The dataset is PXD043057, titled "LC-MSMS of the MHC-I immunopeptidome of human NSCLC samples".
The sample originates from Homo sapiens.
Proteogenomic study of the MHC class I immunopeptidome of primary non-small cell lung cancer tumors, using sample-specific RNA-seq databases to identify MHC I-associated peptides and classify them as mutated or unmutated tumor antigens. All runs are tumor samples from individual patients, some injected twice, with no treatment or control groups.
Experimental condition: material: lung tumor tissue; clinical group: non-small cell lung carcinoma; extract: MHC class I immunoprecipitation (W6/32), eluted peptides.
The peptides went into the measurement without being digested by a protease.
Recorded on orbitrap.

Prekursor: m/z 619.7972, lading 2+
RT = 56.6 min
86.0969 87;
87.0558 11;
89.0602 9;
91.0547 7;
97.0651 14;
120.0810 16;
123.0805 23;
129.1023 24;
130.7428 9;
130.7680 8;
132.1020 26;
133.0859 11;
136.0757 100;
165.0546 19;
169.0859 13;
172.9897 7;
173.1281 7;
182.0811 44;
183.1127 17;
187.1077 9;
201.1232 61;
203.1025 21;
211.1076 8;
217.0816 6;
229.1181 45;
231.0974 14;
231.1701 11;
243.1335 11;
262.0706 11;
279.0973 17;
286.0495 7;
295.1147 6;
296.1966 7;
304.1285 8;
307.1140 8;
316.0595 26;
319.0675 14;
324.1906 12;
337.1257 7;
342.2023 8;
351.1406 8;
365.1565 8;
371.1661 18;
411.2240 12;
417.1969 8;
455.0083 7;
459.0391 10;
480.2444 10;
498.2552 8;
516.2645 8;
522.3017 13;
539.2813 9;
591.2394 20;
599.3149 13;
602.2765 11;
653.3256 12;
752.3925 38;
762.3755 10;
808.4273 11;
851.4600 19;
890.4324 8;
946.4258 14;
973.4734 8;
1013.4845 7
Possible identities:
  EVISSLENANY (0.90)
Monoisotopic mass: 1237.5826 Da; Matched intensity: 40%; Cleavages seen: 4 of 10; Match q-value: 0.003; From protein: Complement C2 (C2, P06681); Location: 318-328; Organism: Homo sapiens; Residues whose order the peaks leave open: E1-V2, L6-N10
Ions assigned: immonium L/I at 86.0969, immonium N at 87.0558, immonium Y at 136.0757, y(1)+ at 182.0811, a(2)+ at 201.1232, b(2)-H2O+ at 211.1076, b(2)+ at 229.1181, y(2)-NH3+ at 279.0973, b(3)-H2O+ at 324.1906, b(3)+ at 342.2023, b(4)-H2O+ at 411.2240, int(SSLE) at 417.1969, b(5)-H2O+ at 498.2552, b(5)+ at 516.2645